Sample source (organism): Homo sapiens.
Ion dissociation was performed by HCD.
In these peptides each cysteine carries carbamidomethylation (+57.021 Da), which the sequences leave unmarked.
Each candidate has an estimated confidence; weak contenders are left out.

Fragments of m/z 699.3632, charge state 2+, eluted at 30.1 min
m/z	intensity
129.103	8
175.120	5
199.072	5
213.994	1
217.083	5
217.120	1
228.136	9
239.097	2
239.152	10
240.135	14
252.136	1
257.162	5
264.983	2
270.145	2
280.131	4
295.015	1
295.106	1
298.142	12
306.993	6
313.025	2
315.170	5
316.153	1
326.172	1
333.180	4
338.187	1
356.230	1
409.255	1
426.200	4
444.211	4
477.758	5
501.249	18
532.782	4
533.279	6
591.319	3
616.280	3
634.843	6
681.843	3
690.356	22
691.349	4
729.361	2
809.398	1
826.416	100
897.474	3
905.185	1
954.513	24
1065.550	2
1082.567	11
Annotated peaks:
175.120 → y1
338.187 → y2
501.249 → y3
616.280 → y4
729.361 → y5
826.416 → y6
954.513 → y7
477.758 → y7^2+
1082.567 → y8
591.319 → y9^2+
634.843 → y10^2+
217.083 → b2
316.153 → b3
444.211 → b4
897.474 → b8
809.398 → y6-17
1065.550 → y8-17
532.782 → y8-18^2+
533.279 → y8-17^2+
199.072 → b2-18
298.142 → b3-18
426.200 → b4-18
690.356 → parent-18^2+
228.136 → internal VQ
257.162 → internal QK
315.170 → internal SVQ
326.172 → internal PLD
356.230 → internal VQK
Peptide: ESVQKPLDYYR, high
Modifications: none; Mass error: +9.4 ppm; Bond coverage: 10 of 10